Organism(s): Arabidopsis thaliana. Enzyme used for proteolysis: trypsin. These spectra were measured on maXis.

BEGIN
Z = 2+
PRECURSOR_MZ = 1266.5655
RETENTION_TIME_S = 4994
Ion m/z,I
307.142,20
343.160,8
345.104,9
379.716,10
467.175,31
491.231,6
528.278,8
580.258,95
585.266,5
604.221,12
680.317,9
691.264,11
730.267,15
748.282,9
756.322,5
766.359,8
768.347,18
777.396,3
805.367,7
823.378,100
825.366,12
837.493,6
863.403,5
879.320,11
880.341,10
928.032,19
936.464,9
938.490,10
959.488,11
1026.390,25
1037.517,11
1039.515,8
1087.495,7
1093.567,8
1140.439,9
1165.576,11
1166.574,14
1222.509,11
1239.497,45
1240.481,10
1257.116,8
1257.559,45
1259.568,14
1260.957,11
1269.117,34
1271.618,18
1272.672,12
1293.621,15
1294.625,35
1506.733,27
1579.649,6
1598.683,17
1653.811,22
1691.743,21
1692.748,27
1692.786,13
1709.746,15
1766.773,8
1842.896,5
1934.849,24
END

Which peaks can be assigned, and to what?
y2 at 307.142; y3 at 467.175; y4 at 580.258; y6 at 766.359; y7 at 823.378; y8 at 936.464; y9 at 1037.517; y10 at 1165.576; y11 at 1293.621; y13 at 1506.733; y14 at 1653.811; b5 at 604.221; b6 at 691.264; b7 at 748.282; b8 at 879.320; b9 at 1026.390; b10 at 1140.439; b11 at 1239.497; b15 at 1709.746; b16 at 1766.773; y7-H2O at 805.367; b7-H2O at 730.267; b14-NH3 at 1579.649; b15-H2O at 1691.743; b15-NH3 at 1692.748; b18-H2O at 1934.849; precursor-H2O++ at 1257.559; y10 isotope at 1166.574

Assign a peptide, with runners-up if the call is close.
{"[Acetyl]-SVMDESGMFNVQQTIGSVLC[Carbamidomethyl]C[Carbamidomethyl]K": "99%"}

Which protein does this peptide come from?
60S ribosomal export protein NMD3 (AT9943_LOCUS6298, A0A7G2EB84), residues 123 to 144; the same sequence is also encoded elsewhere (other genes: 3).

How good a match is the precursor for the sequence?
Calc. m/z 1266.5655, error 0.0 ppm.